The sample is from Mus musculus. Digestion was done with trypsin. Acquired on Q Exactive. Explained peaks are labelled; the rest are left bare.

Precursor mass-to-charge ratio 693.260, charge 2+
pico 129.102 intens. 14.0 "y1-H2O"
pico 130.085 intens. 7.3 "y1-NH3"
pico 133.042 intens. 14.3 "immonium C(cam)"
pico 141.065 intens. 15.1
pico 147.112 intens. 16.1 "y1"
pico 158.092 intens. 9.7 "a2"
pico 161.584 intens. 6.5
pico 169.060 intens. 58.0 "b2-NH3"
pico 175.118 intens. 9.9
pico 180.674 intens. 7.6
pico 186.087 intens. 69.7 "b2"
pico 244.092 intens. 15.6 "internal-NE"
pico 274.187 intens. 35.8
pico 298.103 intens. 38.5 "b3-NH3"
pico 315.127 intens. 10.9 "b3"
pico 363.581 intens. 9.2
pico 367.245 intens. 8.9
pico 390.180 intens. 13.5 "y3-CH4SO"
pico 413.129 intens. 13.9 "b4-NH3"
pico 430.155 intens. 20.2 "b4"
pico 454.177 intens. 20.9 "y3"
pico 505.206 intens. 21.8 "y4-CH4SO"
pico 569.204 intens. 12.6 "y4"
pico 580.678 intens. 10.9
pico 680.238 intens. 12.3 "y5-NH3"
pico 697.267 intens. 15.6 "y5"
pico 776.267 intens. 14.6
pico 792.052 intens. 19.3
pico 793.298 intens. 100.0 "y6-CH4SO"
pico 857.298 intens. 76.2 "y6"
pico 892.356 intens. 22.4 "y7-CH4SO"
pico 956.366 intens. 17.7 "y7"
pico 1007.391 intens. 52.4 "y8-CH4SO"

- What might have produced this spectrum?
  ANEDVC[+57.0215]QDC[+57.0215]M[+15.9949]K 99%